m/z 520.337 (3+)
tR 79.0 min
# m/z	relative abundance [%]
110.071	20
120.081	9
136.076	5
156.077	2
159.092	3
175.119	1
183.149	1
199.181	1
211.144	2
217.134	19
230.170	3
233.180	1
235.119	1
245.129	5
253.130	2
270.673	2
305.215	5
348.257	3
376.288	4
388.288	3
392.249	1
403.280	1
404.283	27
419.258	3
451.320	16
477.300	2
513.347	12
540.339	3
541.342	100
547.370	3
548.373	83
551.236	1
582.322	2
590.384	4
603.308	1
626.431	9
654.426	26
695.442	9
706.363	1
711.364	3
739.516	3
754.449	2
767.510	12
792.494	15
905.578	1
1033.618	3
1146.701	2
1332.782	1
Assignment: (+304.21)-VHILPFPK(+304.21)
Est. probability: 99%
Chemical formula: C64[13C]14H125N13[15N]4O15 | Calculated monoisotopic mass: 1557.9892 Da | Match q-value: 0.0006 | Protein's organism: Rattus norvegicus
What each peak is: 110.071 imm. H, 120.081 imm. F, 183.149 int(LP-CO), 211.144 int(LP), 217.134 int(PF-CO), 245.129 int(PF), 305.215 whole tag, 376.288 a1+, 404.283 b1+, 451.320 y1+, 513.347 a2+, 541.342 b2+, 548.373 y2+, 626.431 a3+, 654.426 b3+, 695.442 y3+, 739.516 a4+, 767.510 b4+, 792.494 y4+, 905.578 y5+

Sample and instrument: Species of origin: Rattus norvegicus. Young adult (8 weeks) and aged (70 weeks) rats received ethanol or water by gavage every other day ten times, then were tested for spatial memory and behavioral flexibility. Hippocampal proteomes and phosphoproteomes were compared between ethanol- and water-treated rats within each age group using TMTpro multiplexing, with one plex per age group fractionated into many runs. Digested with trypsin. Data were collected on Q Exactive HF.